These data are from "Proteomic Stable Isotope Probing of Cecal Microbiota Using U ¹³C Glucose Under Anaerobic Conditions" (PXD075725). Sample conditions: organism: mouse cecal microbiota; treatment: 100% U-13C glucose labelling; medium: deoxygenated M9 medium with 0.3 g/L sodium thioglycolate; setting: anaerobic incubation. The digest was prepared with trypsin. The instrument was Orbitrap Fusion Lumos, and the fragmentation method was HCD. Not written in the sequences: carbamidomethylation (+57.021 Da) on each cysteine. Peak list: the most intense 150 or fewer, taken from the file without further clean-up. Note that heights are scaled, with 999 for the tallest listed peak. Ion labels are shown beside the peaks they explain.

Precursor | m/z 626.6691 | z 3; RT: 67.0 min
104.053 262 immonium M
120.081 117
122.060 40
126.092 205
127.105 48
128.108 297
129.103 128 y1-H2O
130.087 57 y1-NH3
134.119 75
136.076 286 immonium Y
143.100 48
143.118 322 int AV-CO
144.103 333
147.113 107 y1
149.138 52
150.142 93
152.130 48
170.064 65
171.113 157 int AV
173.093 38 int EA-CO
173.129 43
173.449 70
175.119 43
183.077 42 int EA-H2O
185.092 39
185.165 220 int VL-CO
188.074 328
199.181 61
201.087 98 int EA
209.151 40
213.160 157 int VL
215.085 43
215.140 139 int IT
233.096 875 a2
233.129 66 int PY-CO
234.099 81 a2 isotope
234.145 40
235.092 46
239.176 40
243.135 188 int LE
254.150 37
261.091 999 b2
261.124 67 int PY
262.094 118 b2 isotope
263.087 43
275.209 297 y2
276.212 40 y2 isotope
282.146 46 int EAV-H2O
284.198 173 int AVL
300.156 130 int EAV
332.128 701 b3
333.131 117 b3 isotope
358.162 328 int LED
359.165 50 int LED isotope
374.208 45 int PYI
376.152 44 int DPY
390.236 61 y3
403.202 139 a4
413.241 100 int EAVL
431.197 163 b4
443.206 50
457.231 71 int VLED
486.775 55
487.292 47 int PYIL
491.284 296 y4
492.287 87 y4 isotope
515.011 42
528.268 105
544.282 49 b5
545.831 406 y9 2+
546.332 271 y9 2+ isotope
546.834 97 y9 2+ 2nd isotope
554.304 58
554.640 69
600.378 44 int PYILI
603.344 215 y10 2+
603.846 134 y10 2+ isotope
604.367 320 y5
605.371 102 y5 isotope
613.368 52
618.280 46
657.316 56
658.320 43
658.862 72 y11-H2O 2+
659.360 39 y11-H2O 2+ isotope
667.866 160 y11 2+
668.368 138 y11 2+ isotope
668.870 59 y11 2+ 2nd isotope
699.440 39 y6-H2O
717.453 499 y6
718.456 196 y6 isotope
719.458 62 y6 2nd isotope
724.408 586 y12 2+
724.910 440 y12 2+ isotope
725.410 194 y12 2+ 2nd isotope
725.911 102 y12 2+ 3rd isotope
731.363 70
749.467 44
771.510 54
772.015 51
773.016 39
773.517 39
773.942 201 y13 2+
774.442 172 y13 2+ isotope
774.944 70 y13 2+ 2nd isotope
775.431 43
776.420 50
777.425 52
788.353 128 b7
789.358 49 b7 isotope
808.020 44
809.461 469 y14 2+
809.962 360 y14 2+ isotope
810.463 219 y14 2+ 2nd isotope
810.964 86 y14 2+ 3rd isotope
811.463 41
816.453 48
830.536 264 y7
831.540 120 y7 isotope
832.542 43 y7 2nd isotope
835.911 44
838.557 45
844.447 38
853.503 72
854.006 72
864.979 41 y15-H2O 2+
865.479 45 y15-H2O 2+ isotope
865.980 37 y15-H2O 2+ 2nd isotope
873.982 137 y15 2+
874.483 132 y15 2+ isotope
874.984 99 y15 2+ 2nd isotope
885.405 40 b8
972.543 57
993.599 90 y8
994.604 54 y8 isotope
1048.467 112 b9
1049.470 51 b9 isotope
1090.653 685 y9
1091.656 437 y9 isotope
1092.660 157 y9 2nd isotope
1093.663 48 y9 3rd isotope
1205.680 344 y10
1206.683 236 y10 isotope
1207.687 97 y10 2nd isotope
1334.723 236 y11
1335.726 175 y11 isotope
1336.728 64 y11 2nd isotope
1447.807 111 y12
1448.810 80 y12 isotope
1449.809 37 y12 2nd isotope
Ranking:
1. MEAVLEDPYILITDKK - very strong
PTMs: none
Monoisotopic mass: 1876.9856 Da
Precursor error: -0.1 ppm
Explained intensity: 82%
Bonds covered: 15 of 15
Precursor neutral mass: 1876.985 Da